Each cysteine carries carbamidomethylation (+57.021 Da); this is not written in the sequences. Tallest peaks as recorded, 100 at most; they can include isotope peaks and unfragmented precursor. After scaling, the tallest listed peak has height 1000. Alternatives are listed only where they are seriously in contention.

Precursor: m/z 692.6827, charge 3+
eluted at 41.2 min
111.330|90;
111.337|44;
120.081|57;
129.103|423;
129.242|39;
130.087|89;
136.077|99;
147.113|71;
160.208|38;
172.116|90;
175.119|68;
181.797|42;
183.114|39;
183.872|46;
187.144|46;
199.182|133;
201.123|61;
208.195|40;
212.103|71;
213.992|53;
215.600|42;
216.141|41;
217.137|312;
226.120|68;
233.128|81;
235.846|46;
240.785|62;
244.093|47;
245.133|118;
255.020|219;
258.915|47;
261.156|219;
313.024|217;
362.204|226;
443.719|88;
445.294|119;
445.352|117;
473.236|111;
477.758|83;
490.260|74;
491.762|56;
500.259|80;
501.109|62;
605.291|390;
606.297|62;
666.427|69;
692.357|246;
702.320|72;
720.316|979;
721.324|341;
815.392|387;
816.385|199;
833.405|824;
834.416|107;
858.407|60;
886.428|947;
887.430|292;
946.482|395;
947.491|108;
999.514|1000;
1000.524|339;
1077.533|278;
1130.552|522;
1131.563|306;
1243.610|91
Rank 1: KAVENGSEALMILDDQTNK (0.99)
Mods: none
Chemical formula: C86H146N24O33S
Monoisotopic mass: 2075.0205 Da
Intensity explained: 75%
Protein: Disabled homolog 2 (DAB2, P98082)
Location: 187-205
Neutral mass: 2075.026 Da
Stretches of unproven order: K1-E8
Annotation:
mz,ion
147.11,y1
261.16,y2
362.20,y3
490.26,y4
605.29,y5
720.32,y6
833.41,y7
946.48,y8
1077.53,y9
815.39,b8
886.43,b9
443.72,b9^2
999.51,b10
500.26,b10^2
1130.55,b11
129.10,y1-18
130.09,y1-17
473.24,y4-17
183.11,b2-17
217.14,int(LM-28)
244.09,int(EN)
245.13,int(LM)
606.30,y5 M+1
721.32,y6 M+1
834.42,y7 M+1
887.43,b9 M+1
947.49,y8 M+1
1000.52,b10 M+1
1131.56,b11 M+1

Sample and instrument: Source organism: Homo sapiens. Fragmentation mode: HCD.